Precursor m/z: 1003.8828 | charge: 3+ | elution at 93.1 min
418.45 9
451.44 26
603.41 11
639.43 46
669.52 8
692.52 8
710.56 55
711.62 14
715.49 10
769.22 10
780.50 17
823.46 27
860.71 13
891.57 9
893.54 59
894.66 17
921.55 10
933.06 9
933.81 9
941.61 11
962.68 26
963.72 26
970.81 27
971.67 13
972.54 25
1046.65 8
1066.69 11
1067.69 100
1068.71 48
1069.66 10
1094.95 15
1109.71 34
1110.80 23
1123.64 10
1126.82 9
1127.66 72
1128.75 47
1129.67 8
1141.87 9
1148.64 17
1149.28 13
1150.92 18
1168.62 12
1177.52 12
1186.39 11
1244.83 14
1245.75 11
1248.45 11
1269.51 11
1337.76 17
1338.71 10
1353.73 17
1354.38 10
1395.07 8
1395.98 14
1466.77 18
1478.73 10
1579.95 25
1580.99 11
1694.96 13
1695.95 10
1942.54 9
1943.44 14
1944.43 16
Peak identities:
* 418.45 = b1
* 451.44 = y1
* 639.43 = y3
* 692.52 = y4-H2O
* 710.56 = y4
* 711.62 = y4+i
* 780.50 = b4
* 823.46 = y5
* 893.54 = b5 or y13^2
* 921.55 = b13^2
* 933.06 = y14-H2O^2
* 962.68 = b6-H2O
* 1067.69 = y7
* 1068.71 = y7+i
* 1109.71 = b7-H2O
* 1110.80 = b7-H2O+i
* 1127.66 = b7
* 1128.75 = b7+i
* 1141.87 = b17-H2O^2
* 1150.92 = b17^2
* 1168.62 = y8
* 1186.39 = b18^2
* 1337.76 = b9
* 1338.71 = b9+i
* 1466.77 = b10
* 1579.95 = b11
* 1580.99 = b11+i
* 1694.96 = b12
* 1695.95 = b12+i
Proposed sequence: [+304.2054]-INTFISFPLELDM[+15.9949]TPFLASTK[+304.2054] [confident, 99%]
Explained intensity: 64%
Backbone bonds with an ion: 13 of 20
From protein: Ubiquitin carboxyl-terminal hydrolase (Usp51, D3ZUR6)
Residues: 595-615
Precursor neutral mass: 3008.627 Da
Stretches of unproven order: N2-F4, I5-F7, P8-L9, P15-F16, S19-T20

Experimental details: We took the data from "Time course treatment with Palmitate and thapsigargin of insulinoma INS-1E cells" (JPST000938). The sample derives from Rattus rattus. Conditions of this sample: material: INS-1E insulinoma cells; strain: INS-1E. The digestion used trypsin. The measurements used LTQ Orbitrap Velos as the mass spectrometer and CID for fragmentation. Fragments were measured at unit resolution, so match them within 0.5 m/z.